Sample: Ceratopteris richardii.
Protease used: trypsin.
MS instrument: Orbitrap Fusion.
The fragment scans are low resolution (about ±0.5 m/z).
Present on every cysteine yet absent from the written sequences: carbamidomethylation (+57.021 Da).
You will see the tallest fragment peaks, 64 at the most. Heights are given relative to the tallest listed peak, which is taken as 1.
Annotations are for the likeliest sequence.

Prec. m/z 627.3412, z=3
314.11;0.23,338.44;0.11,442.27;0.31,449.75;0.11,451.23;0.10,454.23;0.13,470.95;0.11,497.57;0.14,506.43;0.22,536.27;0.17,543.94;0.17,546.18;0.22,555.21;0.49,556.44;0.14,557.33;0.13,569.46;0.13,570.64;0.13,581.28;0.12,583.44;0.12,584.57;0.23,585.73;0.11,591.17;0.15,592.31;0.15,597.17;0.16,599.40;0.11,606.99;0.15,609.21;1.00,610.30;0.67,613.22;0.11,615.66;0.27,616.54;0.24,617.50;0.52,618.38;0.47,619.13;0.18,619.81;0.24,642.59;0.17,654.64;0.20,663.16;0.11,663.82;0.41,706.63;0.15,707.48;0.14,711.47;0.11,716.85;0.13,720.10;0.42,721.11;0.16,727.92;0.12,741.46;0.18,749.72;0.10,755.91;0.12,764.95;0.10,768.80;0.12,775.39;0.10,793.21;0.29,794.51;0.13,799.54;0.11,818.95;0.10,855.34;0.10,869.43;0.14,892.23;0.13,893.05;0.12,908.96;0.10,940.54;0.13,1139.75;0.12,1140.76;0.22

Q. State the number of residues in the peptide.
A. Length: 16 residues.

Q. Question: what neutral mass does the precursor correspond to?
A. In daltons, 1879.002, from (m/z − 1.00728) × 3.

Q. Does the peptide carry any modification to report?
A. Nope.

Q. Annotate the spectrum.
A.
mz,ion
314.11,y3 +SAH
442.27,y4 +Q
555.21,y5 +I
741.46,y6 +W
869.43,y7 +Q
642.59,y11^2
597.17,b5
506.43,b9^2
1139.75,b10 +Q
663.82,b11^2 +W
720.10,b12^2 +I
451.23,b4-17
470.95,b8^2 or y8^2
940.54,b8 or y8

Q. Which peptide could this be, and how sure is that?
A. QILIEPVFAQWIQSAH (99%)

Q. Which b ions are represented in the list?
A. b5, b9, b10, b11 and b12.

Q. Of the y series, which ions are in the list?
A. y3, y4, y5, y6, y7 and y11.

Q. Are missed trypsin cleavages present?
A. None were missed.